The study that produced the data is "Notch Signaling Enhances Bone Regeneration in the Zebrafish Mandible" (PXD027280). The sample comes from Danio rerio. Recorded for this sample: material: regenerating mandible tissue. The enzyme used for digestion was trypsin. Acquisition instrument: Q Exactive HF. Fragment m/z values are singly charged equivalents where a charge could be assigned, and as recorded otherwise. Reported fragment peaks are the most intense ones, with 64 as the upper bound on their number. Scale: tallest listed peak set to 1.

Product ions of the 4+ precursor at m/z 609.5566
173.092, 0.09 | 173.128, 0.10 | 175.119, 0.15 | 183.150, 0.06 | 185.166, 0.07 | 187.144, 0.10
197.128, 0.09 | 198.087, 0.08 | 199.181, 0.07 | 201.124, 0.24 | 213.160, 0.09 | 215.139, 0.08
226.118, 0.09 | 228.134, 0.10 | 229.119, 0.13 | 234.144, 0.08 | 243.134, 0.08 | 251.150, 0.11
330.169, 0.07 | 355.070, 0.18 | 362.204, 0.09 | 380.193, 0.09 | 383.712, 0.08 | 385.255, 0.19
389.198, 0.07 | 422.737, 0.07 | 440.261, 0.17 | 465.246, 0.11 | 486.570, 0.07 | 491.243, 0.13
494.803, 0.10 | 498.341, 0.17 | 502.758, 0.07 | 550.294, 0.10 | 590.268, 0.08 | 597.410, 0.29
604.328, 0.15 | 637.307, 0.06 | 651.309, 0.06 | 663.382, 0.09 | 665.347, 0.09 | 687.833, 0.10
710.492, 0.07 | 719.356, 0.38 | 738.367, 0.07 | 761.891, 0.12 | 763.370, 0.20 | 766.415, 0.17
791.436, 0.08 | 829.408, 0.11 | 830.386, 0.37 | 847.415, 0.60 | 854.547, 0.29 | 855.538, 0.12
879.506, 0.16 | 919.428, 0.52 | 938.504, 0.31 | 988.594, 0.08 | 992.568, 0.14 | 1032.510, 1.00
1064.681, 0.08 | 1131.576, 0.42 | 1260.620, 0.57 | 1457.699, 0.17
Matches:
1. HLSDHLSELVENTLQDLEQSK [0.99]
Modified residues: none | Molecular formula: C103H167N29O39 | Theoretical neutral mass: 2434.1976 Da | Precursor mass error: -0.1 ppm | Explained intensity: 57% | Bond coverage: 14 of 20 | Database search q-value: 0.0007 | Source protein: Activating signal cointegrator 1 complex subunit 3 (snrnp200, B0S754) | Protein positions: 1776-1796 | Observed mass: 2434.197 Da | Order taken from the database: H1-L2, S3-H5, L6-E8, S20-K21
Peak labels: y3-NH3++ at 173.092, internal-LS-CO at 173.128, internal-LV-CO at 185.166, internal-TL-CO at 187.144, internal-TL-H2O at 197.128, internal-LS at 201.124, internal-LV at 213.160, internal-TL at 215.139, internal-VE at 229.119, y2 at 234.144, internal-EL at 243.134, b2 at 251.150, y3 at 362.204, y4 at 491.243, b5 at 590.268, y5 at 604.328, b12++ at 687.833, y6 at 719.356, b13++ at 738.367, y7-H2O at 829.408, y7-NH3 at 830.386, y7 at 847.415, b8 at 919.428, b9 at 1032.510, b10 at 1131.576, b11 at 1260.620, b13-H2O at 1457.699